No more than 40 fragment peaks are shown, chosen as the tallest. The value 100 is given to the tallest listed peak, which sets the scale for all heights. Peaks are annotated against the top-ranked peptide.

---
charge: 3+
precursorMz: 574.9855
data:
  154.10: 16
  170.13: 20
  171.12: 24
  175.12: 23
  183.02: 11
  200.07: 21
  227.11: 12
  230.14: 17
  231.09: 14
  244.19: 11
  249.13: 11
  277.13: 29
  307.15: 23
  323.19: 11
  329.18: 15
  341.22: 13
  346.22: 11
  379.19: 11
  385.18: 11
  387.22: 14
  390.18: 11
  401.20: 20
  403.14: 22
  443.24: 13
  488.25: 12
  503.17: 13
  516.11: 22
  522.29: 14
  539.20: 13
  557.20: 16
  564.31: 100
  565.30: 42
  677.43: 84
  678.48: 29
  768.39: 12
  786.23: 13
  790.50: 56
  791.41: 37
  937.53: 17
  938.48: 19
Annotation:
y1 175.12
b2-NH3 183.02
b2 200.07
b3 329.18
y3 401.20
b5-H2O 539.20
b5 557.20
y4 564.31
y4 isotope 565.30
y5 677.43
y5 isotope 678.48
b7 786.23
y6 790.50
y7 937.53
Shortlist:
1. AQELDQTFLLYLLR (99%)
PTMs: none
Theoretical neutral mass: 1721.9352 Da
Explained intensity: 52%
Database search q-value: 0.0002
Taxon: Trichodesmium erythraeum
Order taken from the database: A1-Q2, L4-D5, Q6-T7

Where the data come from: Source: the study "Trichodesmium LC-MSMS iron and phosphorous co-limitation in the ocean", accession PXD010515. Sample origin: Trichodesmium erythraeum IMS101. The sample: strain: IMS101. Protease used: trypsin. Spectra from Orbitrap Fusion. Fragments were measured at unit resolution, so match them within 0.5 m/z.